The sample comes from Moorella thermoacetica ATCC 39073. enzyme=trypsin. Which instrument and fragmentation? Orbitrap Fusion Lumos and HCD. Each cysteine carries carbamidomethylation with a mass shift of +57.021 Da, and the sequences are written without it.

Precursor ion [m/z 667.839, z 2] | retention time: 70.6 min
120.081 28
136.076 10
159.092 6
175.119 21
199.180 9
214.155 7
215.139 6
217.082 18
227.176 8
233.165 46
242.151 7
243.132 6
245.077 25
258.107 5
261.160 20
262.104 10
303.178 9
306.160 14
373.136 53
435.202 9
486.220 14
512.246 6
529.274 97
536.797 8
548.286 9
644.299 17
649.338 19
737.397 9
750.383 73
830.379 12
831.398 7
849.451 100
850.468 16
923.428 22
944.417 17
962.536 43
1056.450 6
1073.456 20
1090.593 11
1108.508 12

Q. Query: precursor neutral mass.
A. Taking the proton mass 1.00728 off the m/z and then multiplying by 2 gives 1333.663 Da.

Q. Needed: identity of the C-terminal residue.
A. R, arginine.

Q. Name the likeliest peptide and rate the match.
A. DEQIVTTLEMR
Confidence in the match: 99%
Runners-up: -

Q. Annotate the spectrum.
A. 175.119 [y1] | 214.155 [int QI-CO] | 215.139 [int TL] | 217.082 [a2] | 242.151 [int QI] | 243.132 [int LE] | 245.077 [b2] | 258.107 [int EQ] | 306.160 [y2] | 373.136 [b3] | 435.202 [y3] | 486.220 [b4] | 536.797 [y9-H2O++] | 548.286 [y4] | 649.338 [y5] | 750.383 [y6] | 849.451 [y7] | 962.536 [y8] | 1090.593 [y9]
Looks chimeric with: FLENWDPEGAR (2+, m/z 667.31): 261.160 [b2] | 303.178 [y3] | 529.274 [y5] | 644.299 [y6] | 830.379 [y7] | 944.417 [y8]